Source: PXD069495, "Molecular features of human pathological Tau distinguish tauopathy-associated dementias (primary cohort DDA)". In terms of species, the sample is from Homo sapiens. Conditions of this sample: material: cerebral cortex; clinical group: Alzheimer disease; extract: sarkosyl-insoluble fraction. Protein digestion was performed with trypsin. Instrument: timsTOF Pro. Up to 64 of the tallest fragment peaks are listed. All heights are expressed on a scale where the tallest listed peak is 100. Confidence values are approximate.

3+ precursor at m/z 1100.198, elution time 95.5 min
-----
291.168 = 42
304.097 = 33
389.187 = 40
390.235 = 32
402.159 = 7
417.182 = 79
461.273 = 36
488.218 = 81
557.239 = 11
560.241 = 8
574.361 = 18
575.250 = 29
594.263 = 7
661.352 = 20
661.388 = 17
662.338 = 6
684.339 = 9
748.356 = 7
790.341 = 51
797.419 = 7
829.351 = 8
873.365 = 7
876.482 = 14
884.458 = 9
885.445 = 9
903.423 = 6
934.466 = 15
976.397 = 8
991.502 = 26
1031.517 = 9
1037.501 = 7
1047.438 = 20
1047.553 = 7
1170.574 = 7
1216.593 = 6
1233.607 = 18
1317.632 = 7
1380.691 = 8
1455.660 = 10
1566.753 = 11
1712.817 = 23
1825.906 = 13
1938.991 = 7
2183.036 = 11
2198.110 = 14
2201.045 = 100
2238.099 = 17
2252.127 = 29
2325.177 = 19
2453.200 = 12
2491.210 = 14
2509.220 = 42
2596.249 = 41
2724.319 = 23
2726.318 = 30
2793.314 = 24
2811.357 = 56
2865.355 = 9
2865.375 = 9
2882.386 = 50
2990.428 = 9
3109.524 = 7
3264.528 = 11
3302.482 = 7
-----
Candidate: (ac)-M(ox)NLASQSGEAGAGQLLFANFNQDNTSLAVGSK
Certainty: 99%
Elemental formula: C139H220N40O51S | Protein's organism: Homo sapiens | Observed mass: 3297.572 Da
Identified fragments:
-----
291.168 = 42 = y3
304.097 = 33 = b2
389.187 = 40 = a3
390.235 = 32 = y4
402.159 = 7 = internal QSGE
417.182 = 79 = b3
461.273 = 36 = y5
488.218 = 81 = b4
557.239 = 11 = b5-H2O
560.241 = 8 = n/a
574.361 = 18 = y6
575.250 = 29 = b5
594.263 = 7 = n/a
661.352 = 20 = n/a
661.388 = 17 = y7
662.338 = 6 = n/a
684.339 = 9 = n/a
748.356 = 7 = n/a
790.341 = 51 = b7
797.419 = 7 = n/a
829.351 = 8 = b8-H2O
873.365 = 7 = n/a
876.482 = 14 = y9
884.458 = 9 = n/a
885.445 = 9 = n/a
903.423 = 6 = n/a
934.466 = 15 = n/a
976.397 = 8 = b9
991.502 = 26 = y10
1031.517 = 9 = n/a
1037.501 = 7 = n/a
1047.438 = 20 = b10
1047.553 = 7 = n/a
1170.574 = 7 = n/a
1216.593 = 6 = y12-NH3
1233.607 = 18 = y12
1317.632 = 7 = n/a
1380.691 = 8 = y13
1455.660 = 10 = b15-H2O
1566.753 = 11 = n/a
1712.817 = 23 = y16
1825.906 = 13 = y17
1938.991 = 7 = y18
2183.036 = 11 = n/a
2198.110 = 14 = n/a
2201.045 = 100 = n/a
2238.099 = 17 = n/a
2252.127 = 29 = y22
2325.177 = 19 = n/a
2453.200 = 12 = n/a
2491.210 = 14 = y25-H2O
2509.220 = 42 = y25
2596.249 = 41 = y26
2724.319 = 23 = y27
2726.318 = 30 = n/a
2793.314 = 24 = y28-H2O
2811.357 = 56 = y28
2865.355 = 9 = n/a
2865.375 = 9 = y29-NH3
2882.386 = 50 = y29
2990.428 = 9 = b29-H2O
3109.524 = 7 = y31
3264.528 = 11 = n/a
3302.482 = 7 = n/a
-----